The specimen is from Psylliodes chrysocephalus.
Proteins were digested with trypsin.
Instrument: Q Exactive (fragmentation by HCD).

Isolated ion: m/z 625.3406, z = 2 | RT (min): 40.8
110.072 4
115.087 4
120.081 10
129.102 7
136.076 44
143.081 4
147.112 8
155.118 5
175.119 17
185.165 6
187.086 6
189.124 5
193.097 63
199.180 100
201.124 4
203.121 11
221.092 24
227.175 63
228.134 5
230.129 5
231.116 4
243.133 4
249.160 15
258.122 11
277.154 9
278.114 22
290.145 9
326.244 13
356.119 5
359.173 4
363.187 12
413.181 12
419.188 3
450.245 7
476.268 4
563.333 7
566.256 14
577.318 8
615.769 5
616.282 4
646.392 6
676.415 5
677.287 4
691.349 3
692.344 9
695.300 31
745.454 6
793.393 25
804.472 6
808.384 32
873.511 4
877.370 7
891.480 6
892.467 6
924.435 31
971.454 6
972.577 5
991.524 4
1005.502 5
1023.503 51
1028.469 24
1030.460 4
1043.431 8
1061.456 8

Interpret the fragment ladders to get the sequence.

The precursor appears at m/z 625.3406 with charge 2+; its neutral mass is 1248.667 Da.

From a start of water plus a proton (19.018), the y ions read from the C-terminal end:
y1 147.112: +128.094 = K
y3 363.187: +216.075 = a gap consistent with D + T, or E + S
y4 476.268: +113.081 = L/I
y5 577.318: +101.050 = T
y6 692.344: +115.026 = D
y7 793.393: +101.049 = T
y8 924.435: +131.042 = M
y9 1023.503: +99.068 = V
Remainder from the last y ion to MH+: 226.17 = tentatively L/I + L/I

b series (read from the N-terminus; start 1.007, a proton):
b2 227.175: +226.168 = tentatively L/I + L/I
b3 326.244: +99.069 = V

What the steps support is [gap 226.168]VMTDTL[gap 216.075]K; they leave the rest open. I and L are not distinguished.

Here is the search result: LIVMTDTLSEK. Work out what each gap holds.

226.168: LI, 226.168 by calculation
216.075: SE, 216.075 by calculation
Its calculated mass is 1248.664 Da, and the precursor gives 1248.667.

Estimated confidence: secure, 99%
Explained peaks:
m/z 129.102: y1-H2O
m/z 147.112: y1
m/z 199.180: a2
m/z 227.175: b2
m/z 326.244: b3
m/z 363.187: y3
m/z 476.268: y4
m/z 577.318: y5
m/z 692.344: y6
m/z 793.393: y7
m/z 924.435: y8
m/z 1023.503: y9